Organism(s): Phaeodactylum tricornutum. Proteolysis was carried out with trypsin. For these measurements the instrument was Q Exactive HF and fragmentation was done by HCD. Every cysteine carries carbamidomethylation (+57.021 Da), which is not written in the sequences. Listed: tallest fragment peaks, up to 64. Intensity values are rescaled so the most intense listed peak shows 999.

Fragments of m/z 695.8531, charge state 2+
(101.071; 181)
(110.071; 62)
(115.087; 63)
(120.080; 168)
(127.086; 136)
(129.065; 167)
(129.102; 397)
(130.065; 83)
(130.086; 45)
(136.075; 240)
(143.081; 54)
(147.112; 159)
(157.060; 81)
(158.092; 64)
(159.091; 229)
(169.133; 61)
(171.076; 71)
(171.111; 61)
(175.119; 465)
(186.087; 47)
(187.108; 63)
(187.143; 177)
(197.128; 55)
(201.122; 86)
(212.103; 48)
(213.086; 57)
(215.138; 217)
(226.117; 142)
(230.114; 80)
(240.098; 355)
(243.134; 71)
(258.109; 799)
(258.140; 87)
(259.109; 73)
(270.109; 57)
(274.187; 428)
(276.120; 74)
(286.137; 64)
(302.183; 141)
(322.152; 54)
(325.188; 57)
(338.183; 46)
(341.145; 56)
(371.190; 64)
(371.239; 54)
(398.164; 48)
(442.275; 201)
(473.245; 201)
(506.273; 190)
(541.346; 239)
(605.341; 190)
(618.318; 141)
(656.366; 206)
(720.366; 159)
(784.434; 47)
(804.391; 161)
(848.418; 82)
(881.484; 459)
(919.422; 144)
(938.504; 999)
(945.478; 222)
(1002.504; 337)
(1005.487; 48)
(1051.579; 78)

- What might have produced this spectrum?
  SSTLGPQDVALM[Oxidation]R (99%)

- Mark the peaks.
  175.119 [y1 +R], 322.152 [y2 +M[Oxidation]], 506.273 [y4 +AL], 605.341 [y5 +V], 720.366 [y6 +D], 848.418 [y7 +Q], 945.478 [y8 +P], 473.245 [y8^2+], 1002.504 [y9 +G], 276.120 [b3 +SST], 158.092 [y1-NH3], 371.239 [y3-CH4SO], 442.275 [y4-CH4SO], 541.346 [y5-CH4SO], 656.366 [y6-CH4SO], 881.484 [y8-CH4SO], 938.504 [y9-CH4SO], 1051.579 [y10-CH4SO], 157.060 [b2-H2O], 258.109 [b3-H2O], 371.190 [b4-H2O], 286.137 [internal DVA], 341.145 [internal PQD], 398.164 [internal GPQD], 101.071 [Q immonium]

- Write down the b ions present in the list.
  b3.